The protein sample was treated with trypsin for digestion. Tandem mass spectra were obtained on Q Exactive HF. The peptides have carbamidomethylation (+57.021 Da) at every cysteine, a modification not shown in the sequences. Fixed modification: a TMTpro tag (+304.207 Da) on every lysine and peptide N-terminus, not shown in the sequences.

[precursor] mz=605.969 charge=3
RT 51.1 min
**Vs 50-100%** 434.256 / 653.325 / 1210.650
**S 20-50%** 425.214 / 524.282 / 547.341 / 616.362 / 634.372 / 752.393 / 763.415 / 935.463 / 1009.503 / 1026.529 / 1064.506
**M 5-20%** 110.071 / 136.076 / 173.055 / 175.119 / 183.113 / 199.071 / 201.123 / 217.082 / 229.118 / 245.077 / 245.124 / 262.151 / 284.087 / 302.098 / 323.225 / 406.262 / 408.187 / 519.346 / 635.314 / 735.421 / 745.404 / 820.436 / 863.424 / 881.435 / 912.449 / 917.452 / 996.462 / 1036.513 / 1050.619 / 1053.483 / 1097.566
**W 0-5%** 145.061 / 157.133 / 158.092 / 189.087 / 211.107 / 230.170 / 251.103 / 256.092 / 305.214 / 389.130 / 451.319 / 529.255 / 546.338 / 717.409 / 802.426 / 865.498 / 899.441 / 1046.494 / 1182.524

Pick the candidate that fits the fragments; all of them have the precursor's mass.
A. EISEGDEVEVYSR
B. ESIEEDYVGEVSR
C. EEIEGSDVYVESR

A, namely EISEGDEVEVYSR. Count the b and y ions that match: 17 for A, 7 for B and 6 for C.

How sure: 0.99
Annotation: 136.08 is imm Y, 145.06 is internal GD-CO, 158.09 is y1-NH3, 173.06 is internal GD, 175.12 is y1, 183.11 is internal IS-H2O, 189.09 is internal SE-CO, 199.07 is internal SE-H2O, 201.12 is internal IS, 211.11 is internal EV-H2O, 217.08 is internal SE, 229.12 is internal EV, 245.08 is internal DE, 245.12 is y2-NH3, 251.10 is internal YS, 262.15 is y2, 284.09 is internal EGD-H2O, 302.10 is internal EGD, 305.21 is whole tag, 389.13 is internal SEGD, 406.26 is a1, 408.19 is y3-NH3, 425.21 is y3, 434.26 is b1, 519.35 is a2, 524.28 is y4, 547.34 is b2, 616.36 is b3-H2O, 634.37 is b3, 635.31 is y5-H2O, 653.33 is y5, 735.42 is a4, 745.40 is b4-H2O, 752.39 is y6, 763.42 is b4, 802.43 is b5-H2O, 820.44 is b5, 863.42 is y7-H2O, 881.44 is y7, 917.45 is b6-H2O, 935.46 is b6, 996.46 is y8, 1036.51 is a7, 1046.49 is b7-H2O, 1053.48 is y9, 1064.51 is b7, 1182.52 is y10